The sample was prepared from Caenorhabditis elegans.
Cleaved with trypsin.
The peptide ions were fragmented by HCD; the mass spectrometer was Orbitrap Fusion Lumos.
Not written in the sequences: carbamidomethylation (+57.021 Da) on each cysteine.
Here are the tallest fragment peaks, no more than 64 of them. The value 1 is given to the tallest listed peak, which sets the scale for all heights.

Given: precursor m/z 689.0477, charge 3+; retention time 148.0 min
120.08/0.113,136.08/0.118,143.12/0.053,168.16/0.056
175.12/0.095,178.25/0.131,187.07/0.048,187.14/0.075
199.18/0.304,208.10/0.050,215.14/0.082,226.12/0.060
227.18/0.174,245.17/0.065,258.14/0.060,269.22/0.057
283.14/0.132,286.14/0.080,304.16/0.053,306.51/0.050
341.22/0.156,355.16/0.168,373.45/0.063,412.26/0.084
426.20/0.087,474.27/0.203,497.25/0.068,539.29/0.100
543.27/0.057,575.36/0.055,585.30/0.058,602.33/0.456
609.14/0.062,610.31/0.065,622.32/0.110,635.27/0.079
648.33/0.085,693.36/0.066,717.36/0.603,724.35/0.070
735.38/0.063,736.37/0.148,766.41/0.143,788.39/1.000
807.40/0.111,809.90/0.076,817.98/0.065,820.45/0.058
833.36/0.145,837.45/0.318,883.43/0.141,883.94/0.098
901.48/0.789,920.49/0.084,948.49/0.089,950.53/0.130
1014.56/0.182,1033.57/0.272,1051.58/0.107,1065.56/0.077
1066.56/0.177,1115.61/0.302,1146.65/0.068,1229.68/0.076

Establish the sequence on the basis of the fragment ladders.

Precursor m/z 689.0477 at 3+ works out to 2064.121 Da neutral mass.

y series, read from the C-terminus, beginning at water plus a proton (19.018):
y1 175.12: +156.10 = R
y2 304.16: +129.04 = E
y4 474.27: +170.11 = perhaps A + V, or G + L/I (order unknown)
y5 602.33: +128.06 = Q
y6 717.36: +115.03 = D
y7 788.39: +71.03 = A
y8 901.48: +113.09 = L/I
y9 1014.56: +113.08 = L/I
y10 1115.61: +101.05 = T
Remaining mass between the last y ion and MH+: 949.52 = residues not identified by this step

b series (read from the N-terminus; start 1.007, a proton):
b2 227.18: +226.17 = possibly L/I + L/I
b3 341.22: +114.04 = N
b4 412.26: +71.04 = A
b 766.41: +354.15 = residues not identified by this step
b 837.45: +71.04 = A
b 1051.58: +214.13 = perhaps L/I + T (order unknown)

From b 837.45, y 1115.61 and the neutral mass: 113.08 = L/I

The steps fix {226.17}NA{354.15}ALTLLADQ{170.11}ER, where a mass stands for residues that they leave open. I and L are not distinguished.

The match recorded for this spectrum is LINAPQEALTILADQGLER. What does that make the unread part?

LI weighs 226.168, for the gap of 226.17.
PQE weighs 354.154, for the gap of 354.15.
GL weighs 170.106, for the gap of 170.11.
Total: 2064.122 Da calculated, 2064.121 Da from the precursor.

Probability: 0.99
Annotated peaks: y(1) 175.12; y(2) 304.16; y(4) 474.27; y(5) 602.33; y(6) 717.36; y(7) 788.39; y(8) 901.48; y(9) 1014.56; y(10) 1115.61; b(2) 227.18; b(3) 341.22; b(4) 412.26; b(7) 766.41; b(8) 837.45; b(10) 1051.58; y(5)-NH3 585.30; b(10)-H2O 1033.57; b(11)-H2O 1146.65; a(2) 199.18; internal-LT-CO 187.14; internal-LT 215.14; internal-PQ 226.12; internal-PQE 355.16; internal-PQEAL 539.29